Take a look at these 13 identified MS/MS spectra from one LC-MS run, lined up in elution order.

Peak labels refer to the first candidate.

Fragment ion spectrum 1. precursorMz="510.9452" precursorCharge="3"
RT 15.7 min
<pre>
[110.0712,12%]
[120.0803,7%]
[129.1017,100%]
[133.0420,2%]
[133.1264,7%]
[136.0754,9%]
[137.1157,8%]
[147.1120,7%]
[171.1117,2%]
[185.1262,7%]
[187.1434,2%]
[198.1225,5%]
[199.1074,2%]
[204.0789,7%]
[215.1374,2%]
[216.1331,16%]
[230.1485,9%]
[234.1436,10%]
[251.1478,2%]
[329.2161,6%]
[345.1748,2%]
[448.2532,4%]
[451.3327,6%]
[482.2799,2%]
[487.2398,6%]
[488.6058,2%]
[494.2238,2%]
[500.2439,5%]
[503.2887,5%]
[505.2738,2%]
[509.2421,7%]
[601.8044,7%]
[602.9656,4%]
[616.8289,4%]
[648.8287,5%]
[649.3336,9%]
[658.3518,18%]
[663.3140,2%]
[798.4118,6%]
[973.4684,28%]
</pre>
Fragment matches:
110.0712: Imm-H
129.1017: y1-H2O
136.0754: Imm-Y
147.1120: y1
198.1225: b2-H2O
199.1074: b2-NH3
216.1331: b2
234.1436: y2
329.2161: b3
345.1748: y3-H2O
487.2398: y8^2
500.2439: y4
505.2738: p-NH3^3
601.8044: y10^2
658.3518: y11^2
973.4684: y8
Best candidate: SKITKPNVYHESK, probability 0.99
Error: -4.2 ppm | Matched intensity: 68% | Protein: Double-stranded RNA-specific editase 1 (ADARB1, P78563) | Position in protein: 690-702

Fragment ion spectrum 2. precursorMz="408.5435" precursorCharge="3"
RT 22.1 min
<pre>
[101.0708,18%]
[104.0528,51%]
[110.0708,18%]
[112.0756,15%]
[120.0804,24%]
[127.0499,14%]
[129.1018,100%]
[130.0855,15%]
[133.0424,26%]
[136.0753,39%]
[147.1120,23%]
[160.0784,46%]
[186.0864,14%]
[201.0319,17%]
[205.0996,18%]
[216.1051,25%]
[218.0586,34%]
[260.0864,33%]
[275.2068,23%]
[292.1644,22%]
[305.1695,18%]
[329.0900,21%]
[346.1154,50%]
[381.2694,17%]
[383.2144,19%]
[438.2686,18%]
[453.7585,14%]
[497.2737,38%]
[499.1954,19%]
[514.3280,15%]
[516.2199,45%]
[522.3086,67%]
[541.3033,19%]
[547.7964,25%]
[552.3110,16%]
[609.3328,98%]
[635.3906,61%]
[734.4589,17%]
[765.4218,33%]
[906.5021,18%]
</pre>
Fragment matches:
101.0708: Imm-Q
129.1018: y1-H2O
130.0855: y1-NH3
133.0424: a1
136.0753: Imm-Y
147.1120: y1
186.0864: int(GQ)
218.0586: b2
275.2068: y2
292.1644: int(YK)
305.1695: y5^2
329.0900: b3-NH3
346.1154: b3
383.2144: y7^2
438.2686: y3
499.1954: b5-NH3
516.2199: b5
552.3110: y4
609.3328: y5
765.4218: y7
Best candidate: C[Carbamidomethyl]GQLGVGNYKK, probability 0.99
Error: -3.4 ppm | Matched intensity: 54% | Protein: Serine/threonine-protein kinase Nek9 (NEK9, Q8TD19) | Position in protein: 626-636

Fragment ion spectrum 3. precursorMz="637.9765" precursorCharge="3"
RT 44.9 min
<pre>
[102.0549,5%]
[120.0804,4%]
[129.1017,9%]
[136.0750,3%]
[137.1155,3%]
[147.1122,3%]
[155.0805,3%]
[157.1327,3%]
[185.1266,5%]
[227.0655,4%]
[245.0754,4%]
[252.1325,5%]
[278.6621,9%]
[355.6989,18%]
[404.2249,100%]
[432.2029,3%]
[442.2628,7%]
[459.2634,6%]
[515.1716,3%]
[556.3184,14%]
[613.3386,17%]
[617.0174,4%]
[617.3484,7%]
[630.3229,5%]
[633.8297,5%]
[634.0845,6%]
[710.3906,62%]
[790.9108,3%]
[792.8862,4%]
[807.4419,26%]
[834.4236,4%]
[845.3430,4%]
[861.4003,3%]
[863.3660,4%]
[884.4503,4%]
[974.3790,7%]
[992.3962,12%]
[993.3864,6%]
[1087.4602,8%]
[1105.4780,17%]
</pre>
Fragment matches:
102.0549: a1
155.0805: int(PG)
227.0655: b2-H2O
245.0754: b2
252.1325: int(PPG)
278.6621: y6^2
355.6989: y8^2
404.2249: y9^2
442.2628: int(KAEL)
459.2634: y5
515.1716: b6-H2O
556.3184: y6
613.3386: y7
710.3906: y8
790.9108: y17^2
807.4419: y9
834.4236: y18^2
845.3430: b9-H2O
974.3790: b10-H2O
992.3962: b10
1087.4602: b11-H2O
1105.4780: b11
Best candidate: EDSGSGMKAELPPGPGAVGR, probability 0.90
Error: -4.2 ppm | Matched intensity: 81% | Protein: Translation initiation factor eIF2B subunit delta (EIF2B4, Q9UI10) | Position in protein: 10-29

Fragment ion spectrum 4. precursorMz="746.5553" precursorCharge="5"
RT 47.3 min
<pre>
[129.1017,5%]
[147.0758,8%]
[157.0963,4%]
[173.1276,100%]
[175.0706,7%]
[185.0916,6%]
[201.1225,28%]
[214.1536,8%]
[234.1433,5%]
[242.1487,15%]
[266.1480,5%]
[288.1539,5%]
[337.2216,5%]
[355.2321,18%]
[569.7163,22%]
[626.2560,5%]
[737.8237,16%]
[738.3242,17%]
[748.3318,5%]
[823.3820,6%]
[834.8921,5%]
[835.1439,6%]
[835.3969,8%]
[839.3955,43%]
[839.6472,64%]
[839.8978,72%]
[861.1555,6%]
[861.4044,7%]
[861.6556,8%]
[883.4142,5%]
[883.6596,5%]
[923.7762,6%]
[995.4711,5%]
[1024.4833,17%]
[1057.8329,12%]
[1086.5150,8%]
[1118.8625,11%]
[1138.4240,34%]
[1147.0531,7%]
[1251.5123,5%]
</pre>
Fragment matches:
129.1017: y1-H2O
173.1276: a2
201.1225: b2
234.1433: y2
288.1539: b3
823.3820: y8
995.4711: y27^3
1024.4833: y28^3
1086.5150: y30^3
1118.8625: y31^3
1147.0531: y21^2
Best candidate: SISSPSVSSETMDKPVDLSTRKEIDTDSTSQGESK, probability 0.90
Error: -4.8 ppm | Matched intensity: 32% | Protein: E3 SUMO-protein ligase RanBP2 (RANBP2, P49792) | Position in protein: 2802-2836

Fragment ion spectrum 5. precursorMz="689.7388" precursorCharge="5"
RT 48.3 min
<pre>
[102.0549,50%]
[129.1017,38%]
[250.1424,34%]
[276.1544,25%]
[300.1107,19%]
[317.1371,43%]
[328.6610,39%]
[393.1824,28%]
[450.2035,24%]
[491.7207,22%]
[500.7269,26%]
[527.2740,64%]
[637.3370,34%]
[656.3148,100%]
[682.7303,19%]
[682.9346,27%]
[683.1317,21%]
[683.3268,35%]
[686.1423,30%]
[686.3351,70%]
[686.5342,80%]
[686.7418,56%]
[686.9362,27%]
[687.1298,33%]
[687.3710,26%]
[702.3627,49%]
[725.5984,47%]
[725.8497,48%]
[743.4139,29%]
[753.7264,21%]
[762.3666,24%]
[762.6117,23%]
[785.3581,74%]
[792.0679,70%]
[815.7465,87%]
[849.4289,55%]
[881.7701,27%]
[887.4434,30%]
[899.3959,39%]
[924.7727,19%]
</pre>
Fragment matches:
102.0549: Imm-E
129.1017: y1-H2O
276.1544: y2
300.1107: b2-NH3
317.1371: b2
328.6610: b5^2
393.1824: b6^2
450.2035: b7^2
491.7207: b8-H2O^2
500.7269: b8^2
527.2740: b4
637.3370: y10^2
656.3148: b5
686.1423: p-H2O^5
686.3351: p-NH3^5
686.5342: p-NH3^5 13C
702.3627: y6
743.4139: y12^2
753.7264: y18^3
785.3581: b6
792.0679: y19^3
815.7465: y20^3
849.4289: y21^3
887.4434: y22^3
899.3959: b7
Best candidate: C[Carbamidomethyl]RPLEENTADNEKEC[Carbamidomethyl]IIVWEKKPTVEEK, probability 0.90
Error: -3.6 ppm | Matched intensity: 71% | Protein: E3 SUMO-protein ligase RanBP2 (RANBP2, P49792) | Position in protein: 2696-2723

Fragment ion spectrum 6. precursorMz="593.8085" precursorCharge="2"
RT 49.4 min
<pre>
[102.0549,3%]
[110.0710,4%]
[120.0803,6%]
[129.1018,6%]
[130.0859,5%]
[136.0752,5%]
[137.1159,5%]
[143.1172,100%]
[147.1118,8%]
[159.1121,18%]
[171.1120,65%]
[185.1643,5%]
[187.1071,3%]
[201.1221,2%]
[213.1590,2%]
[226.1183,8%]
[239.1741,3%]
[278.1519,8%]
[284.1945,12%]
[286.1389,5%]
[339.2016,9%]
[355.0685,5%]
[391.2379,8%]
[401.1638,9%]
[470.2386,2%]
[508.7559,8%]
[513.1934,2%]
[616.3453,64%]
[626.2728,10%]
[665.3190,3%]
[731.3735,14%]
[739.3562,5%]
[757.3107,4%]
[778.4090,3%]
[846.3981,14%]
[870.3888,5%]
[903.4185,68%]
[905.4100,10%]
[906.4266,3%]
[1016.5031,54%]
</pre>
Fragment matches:
129.1018: y1-H2O
130.0859: y1-NH3
143.1172: a2
147.1118: y1
171.1120: b2
185.1643: int(VL-CO)
213.1590: int(VL)
226.1183: int(PQ)
278.1519: y2
284.1945: b3
286.1389: int(LGD)
339.2016: int(PQL)
391.2379: y3
401.1638: int(LGDD)
470.2386: int(PQLM)
508.7559: y9^2
616.3453: y5
731.3735: y6
846.3981: y7
903.4185: y8
1016.5031: y9
Best candidate: AVLGDDPQLMK, probability 0.99
Error: -3.3 ppm | Matched intensity: 82% | Protein: TAF6-like RNA polymerase II p300/CBP-associated factor-associated factor 65 kDa subunit 6L (TAF6L, Q9Y6J9) | Position in protein: 167-177

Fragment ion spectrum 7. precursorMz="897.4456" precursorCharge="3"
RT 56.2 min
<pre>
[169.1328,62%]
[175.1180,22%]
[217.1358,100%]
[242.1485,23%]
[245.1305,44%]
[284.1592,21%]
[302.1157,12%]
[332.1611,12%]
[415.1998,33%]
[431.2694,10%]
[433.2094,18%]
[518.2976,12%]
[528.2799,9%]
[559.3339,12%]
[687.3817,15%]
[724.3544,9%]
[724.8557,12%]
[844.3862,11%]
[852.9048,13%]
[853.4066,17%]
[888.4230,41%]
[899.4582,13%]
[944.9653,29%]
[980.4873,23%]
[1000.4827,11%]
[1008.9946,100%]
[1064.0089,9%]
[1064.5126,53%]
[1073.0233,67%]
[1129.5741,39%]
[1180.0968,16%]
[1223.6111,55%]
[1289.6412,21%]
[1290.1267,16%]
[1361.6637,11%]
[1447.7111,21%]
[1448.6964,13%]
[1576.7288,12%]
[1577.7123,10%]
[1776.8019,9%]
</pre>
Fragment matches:
175.1180: y1
217.1358: a2
242.1485: int(LQ)
245.1305: b2
332.1611: b3
415.1998: b4-H2O
431.2694: y3
433.2094: b4
528.2799: b5-H2O
559.3339: y4
687.3817: y5
724.3544: y12^2
724.8557: y12^2 13C
844.3862: y14-NH3^2
852.9048: y14^2
853.4066: y14^2 13C
888.4230: y15^2
944.9653: y16^2
980.4873: y17^2
1000.4827: y18-NH3^2
1008.9946: y18^2
1064.0089: y19-H2O^2
1064.5126: y19-NH3^2
1073.0233: y19^2
1129.5741: y20^2
1180.0968: y21^2
1223.6111: y22^2
1289.6412: y10
1447.7111: y12
1576.7288: y13
Best candidate: IMSTLQGALAQESAC[Carbamidomethyl]NNTLQQQKR, probability 0.99
Error: -4.7 ppm | Matched intensity: 83% | Protein: Mitotic checkpoint serine/threonine-protein kinase BUB1 beta (BUB1B, O60566) | Position in protein: 37-60

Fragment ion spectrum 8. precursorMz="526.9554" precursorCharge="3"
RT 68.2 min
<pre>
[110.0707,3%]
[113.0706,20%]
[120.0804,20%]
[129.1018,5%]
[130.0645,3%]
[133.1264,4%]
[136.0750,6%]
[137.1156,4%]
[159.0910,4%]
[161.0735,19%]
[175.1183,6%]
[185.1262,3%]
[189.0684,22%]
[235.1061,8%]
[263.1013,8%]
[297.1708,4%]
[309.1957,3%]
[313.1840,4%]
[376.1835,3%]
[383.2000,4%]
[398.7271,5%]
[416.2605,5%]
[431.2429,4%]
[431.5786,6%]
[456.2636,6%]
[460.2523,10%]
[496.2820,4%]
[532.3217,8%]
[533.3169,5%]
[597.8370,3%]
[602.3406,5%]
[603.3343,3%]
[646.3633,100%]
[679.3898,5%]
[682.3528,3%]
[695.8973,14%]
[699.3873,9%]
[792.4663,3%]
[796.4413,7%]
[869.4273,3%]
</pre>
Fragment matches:
159.0910: Imm-W
161.0735: a2
175.1183: y1
189.0684: b2
383.2000: int(PER)
398.7271: y6^2
416.2605: y3
431.2429: y10^3
431.5786: y10^3 13C
496.2820: int(PERL)
533.3169: y8^2
597.8370: y9^2
602.3406: y4
646.3633: y10^2
695.8973: y11^2
699.3873: y5
796.4413: y6
Best candidate: GMVPERLPPWLQR, probability 0.99
Error: -3.6 ppm | Matched intensity: 61% | Protein: Probable RNA/DNA demethylase ALKBH6 (ALKBH6, Q3KRA9) | Position in protein: 69-81

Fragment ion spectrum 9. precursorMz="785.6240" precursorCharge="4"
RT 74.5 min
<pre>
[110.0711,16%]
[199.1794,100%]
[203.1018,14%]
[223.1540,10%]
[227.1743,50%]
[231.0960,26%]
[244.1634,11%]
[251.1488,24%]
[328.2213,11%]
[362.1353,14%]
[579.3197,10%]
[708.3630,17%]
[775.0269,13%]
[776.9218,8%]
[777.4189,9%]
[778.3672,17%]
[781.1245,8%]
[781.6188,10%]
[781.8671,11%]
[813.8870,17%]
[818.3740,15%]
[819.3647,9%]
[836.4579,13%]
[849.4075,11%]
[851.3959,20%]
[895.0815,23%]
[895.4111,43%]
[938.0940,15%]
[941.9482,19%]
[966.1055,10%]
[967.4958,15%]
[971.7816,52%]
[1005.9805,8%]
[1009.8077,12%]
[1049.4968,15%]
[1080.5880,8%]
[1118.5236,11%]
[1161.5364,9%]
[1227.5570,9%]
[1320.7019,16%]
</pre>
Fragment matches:
110.0711: Imm-H
199.1794: a2
203.1018: int(TE-CO)
227.1743: b2
231.0960: int(TE)
328.2213: b3
362.1353: int(TEM)
579.3197: y4
708.3630: y5
778.3672: y13^2
781.1245: p-H2O^4
813.8870: y14^2
818.3740: y23^3
836.4579: y6
849.4075: y15^2
851.3959: y24^3
895.0815: y25^3
895.4111: y25^3 13C
938.0940: y26^3
941.9482: y18^2
967.4958: y7
971.7816: y27^3
1005.9805: y19^2
1049.4968: y20^2
1080.5880: y8
1161.5364: y22^2
Best candidate: LLTEMVMSHSQGGAAAGSSEDLMKELYQR, probability 0.99
Error: -3.7 ppm | Matched intensity: 78% | Protein: ADP-ribosylation factor-binding protein GGA1 (GGA1, Q9UJY5) | Position in protein: 227-255

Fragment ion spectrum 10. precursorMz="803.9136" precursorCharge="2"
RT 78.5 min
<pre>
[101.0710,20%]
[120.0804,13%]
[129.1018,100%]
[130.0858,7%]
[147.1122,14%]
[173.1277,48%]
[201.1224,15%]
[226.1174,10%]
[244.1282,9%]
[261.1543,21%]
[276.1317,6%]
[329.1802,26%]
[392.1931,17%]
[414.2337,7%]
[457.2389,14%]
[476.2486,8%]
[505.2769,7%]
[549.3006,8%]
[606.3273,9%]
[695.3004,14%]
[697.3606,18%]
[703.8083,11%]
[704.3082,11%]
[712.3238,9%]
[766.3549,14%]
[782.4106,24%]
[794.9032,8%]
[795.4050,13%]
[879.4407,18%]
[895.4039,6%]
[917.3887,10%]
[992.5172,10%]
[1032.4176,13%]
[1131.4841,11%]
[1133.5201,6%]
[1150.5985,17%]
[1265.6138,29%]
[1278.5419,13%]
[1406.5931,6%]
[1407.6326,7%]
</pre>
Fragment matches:
129.1018: y1-H2O
130.0858: y1-NH3
147.1122: y1
244.1282: y2-NH3
261.1543: y2
392.1931: y3
414.2337: int(LKDG)
457.2389: b4
505.2769: y4
606.3273: y5
697.3606: y12^2
766.3549: y6
794.9032: p-H2O^2
795.4050: p-NH3^2
879.4407: y7
992.5172: y8
1150.5985: y10
1265.6138: y11
Best candidate: [Carbamyl]-GLKDGTILC[Carbamidomethyl]TLMNK, probability 0.99
Error: -5.7 ppm | Matched intensity: 53% | Protein: Calponin-2 (CNN2, Q99439) | Position in protein: 53-66

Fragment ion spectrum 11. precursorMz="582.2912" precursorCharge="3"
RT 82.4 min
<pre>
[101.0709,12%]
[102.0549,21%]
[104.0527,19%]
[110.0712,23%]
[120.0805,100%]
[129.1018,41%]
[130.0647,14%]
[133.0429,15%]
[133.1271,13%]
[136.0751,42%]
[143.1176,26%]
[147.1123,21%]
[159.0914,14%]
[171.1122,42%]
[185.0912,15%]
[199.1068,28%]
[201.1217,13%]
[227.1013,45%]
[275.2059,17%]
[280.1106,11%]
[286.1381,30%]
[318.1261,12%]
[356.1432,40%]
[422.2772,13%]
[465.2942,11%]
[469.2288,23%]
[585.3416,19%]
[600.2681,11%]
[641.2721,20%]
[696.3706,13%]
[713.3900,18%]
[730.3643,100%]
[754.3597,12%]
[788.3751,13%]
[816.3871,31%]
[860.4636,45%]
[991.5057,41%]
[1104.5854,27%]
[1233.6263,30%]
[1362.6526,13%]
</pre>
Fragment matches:
101.0709: Imm-Q
102.0549: Imm-E
104.0527: Imm-M
120.0805: Imm-F
129.1018: y1-H2O
136.0751: Imm-Y
143.1176: a2
147.1123: y1
171.1122: b2
199.1068: int(PE-CO)
227.1013: int(PE)
275.2059: y2
286.1381: b3
356.1432: int(PEE)
422.2772: y3
469.2288: int(PEEL)
585.3416: y4
600.2681: int(PEELM)
641.2721: b6
696.3706: y5-NH3
713.3900: y5
730.3643: y11^2
754.3597: b7
816.3871: y13^2
860.4636: y6
991.5057: y7
1104.5854: y8
1233.6263: y9
Best candidate: LGDPEELMFQYFKK, probability 0.99
Error: -1.4 ppm | Matched intensity: 84% | Protein: N-alpha-acetyltransferase 25, NatB auxiliary subunit (NAA25, Q14CX7) | Position in protein: 345-358

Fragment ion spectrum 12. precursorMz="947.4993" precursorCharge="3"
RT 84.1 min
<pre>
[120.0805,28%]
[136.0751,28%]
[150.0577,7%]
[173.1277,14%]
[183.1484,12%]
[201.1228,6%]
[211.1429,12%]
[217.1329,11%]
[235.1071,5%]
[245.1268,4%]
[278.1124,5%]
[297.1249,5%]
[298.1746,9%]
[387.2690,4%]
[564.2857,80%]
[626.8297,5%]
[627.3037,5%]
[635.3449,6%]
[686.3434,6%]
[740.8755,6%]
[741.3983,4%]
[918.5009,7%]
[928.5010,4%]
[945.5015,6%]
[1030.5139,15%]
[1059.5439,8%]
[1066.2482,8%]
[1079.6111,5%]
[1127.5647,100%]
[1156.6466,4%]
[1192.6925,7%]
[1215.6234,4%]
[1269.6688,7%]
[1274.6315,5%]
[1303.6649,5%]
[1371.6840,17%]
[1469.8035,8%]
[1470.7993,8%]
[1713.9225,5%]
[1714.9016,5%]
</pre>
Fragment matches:
120.0805: Imm-F
136.0751: Imm-Y
173.1277: a2
183.1484: int(LP-CO)
201.1228: b2
211.1429: int(LP)
217.1329: int(PF-CO)
245.1268: int(PF)
278.1124: int(YN)
298.1746: b3
387.2690: y3
564.2857: y10^2
686.3434: y12^2
945.5015: b17-H2O^2
1030.5139: y9
1079.6111: b10
1127.5647: y10
1192.6925: b11
1215.6234: y21^2
1274.6315: y11
1371.6840: y12
1469.8035: b13
1470.7993: b13 13C
1713.9225: b15
Best candidate: SLPLPNDKTLLYNPFPPTNESDVIR, probability 0.90
Error: +0.2 ppm | Matched intensity: 81% | Protein: U3 small nucleolar RNA-associated protein 4 homolog (UTP4, Q969X6) | Position in protein: 610-634

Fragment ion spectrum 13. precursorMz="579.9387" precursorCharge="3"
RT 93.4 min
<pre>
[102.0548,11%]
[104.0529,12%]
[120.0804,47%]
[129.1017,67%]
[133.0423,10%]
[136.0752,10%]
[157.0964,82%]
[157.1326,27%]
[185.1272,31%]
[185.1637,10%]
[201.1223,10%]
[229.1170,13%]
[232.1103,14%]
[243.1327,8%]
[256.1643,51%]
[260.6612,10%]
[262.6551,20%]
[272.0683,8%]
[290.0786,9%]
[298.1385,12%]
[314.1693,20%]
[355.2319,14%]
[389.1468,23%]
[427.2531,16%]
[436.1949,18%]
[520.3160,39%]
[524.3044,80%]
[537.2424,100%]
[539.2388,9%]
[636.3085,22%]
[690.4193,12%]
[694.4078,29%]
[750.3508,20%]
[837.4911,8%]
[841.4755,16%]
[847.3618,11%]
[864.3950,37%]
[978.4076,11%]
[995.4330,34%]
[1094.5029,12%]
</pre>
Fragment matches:
102.0548: Imm-E
104.0529: Imm-M
129.1017: a1
133.0423: Imm-C(cam)
157.0964: b1
201.1223: int(VT)
229.1170: int(VE)
256.1643: b2
272.0683: int(EC[Carbamidomethyl]-H2O)
290.0786: int(EC[Carbamidomethyl])
355.2319: b3
389.1468: int(VEC[Carbamidomethyl])
436.1949: y3
537.2424: y4
539.2388: y9-NH3^2
636.3085: y5
750.3508: y6
847.3618: y7-NH3
864.3950: y7
978.4076: y8-NH3
995.4330: y8
1094.5029: y9
Best candidate: [Carbamyl]-LVVEC[Carbamidomethyl]VMNNVTC[Carbamidomethyl]TR, probability 0.99
Error: -3.8 ppm | Matched intensity: 59% | Protein: Fatty acid-binding protein 5 (FABP5, Q01469) | Position in protein: 116-129

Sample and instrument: Biological source: Homo sapiens. Sample conditions: extract: whole proteome; method: triplex SILAC (light/medium/heavy), basic reversed-phase fractionation, Q Exactive; silac mix: light lenalidomide 1 uM, medium lenalidomide 10 uM, heavy DMSO; fraction: 19. Digestion protease: trypsin. Acquired with HCD fragmentation.